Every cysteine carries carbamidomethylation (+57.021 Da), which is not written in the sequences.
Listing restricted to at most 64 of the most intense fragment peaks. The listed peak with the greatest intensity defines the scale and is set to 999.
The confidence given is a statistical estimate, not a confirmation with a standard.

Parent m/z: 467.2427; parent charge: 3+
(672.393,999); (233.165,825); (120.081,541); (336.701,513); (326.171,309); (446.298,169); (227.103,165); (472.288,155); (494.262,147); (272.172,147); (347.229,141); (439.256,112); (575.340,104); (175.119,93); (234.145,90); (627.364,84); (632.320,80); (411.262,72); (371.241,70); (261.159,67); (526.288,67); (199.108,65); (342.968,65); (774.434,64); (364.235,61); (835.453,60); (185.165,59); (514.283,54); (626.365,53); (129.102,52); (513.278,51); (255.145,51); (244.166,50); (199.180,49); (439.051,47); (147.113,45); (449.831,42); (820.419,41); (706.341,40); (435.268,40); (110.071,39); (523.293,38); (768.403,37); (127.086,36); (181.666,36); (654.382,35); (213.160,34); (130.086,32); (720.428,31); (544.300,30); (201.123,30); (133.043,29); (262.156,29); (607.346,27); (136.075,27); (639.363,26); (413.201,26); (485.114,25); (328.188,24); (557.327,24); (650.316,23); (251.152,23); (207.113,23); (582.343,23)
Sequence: LLHAFGECTVPR [confident]
Formula: C62H98N18O17S
Monoisotopic mass: 1398.7078 Da
Mass error: -1.1 ppm
Bond coverage: 9 of 11
Protein: Biotin-dependent acetyl-/propionyl-coenzyme A carboxylase beta6 subunit (accD6, P9WQH5)
Location: 344-355
Organism: Mycobacterium tuberculosis
Neutral mass: 1398.706 Da
Residues the ladder does not order: L1-H3
Ion assignments: 110.071 is immonium H | 120.081 is immonium F | 133.043 is immonium C(cam) | 175.119 is y(1) | 199.180 is a(2) | 255.145 is y(2)-17 | 272.172 is y(2) | 364.235 is b(3) | 371.241 is y(3) | 435.268 is b(4) | 472.288 is y(4) | 582.343 is b(5) | 632.320 is y(5) | 639.363 is b(6) | 768.403 is b(7)
Further peaks fit a co-eluting peptide: FIPEVLSK, charge 2, m/z 466.78; its peaks: 147.113 is y(1) | 234.145 is y(2) | 261.159 is b(2) | 347.229 is y(3) | 446.298 is y(4) | 575.340 is y(5) | 672.393 is y(6)

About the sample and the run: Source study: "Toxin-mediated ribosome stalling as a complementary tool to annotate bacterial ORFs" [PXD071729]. The sample analysed here came from Mycobacterium tuberculosis H37Rv. The study uses induction of the ribosome-stalling toxin VapC4 in Mycobacterium tuberculosis to find newly synthesized proteins and help annotate open reading frames. A vapC4 expression plasmid was induced (or not) with anhydrotetracycline in a parental strain and a vapBC4 deletion strain, and nascent proteins were labelled and enriched. Protein cleavage by trypsin. Acquisition was done on Orbitrap Eclipse.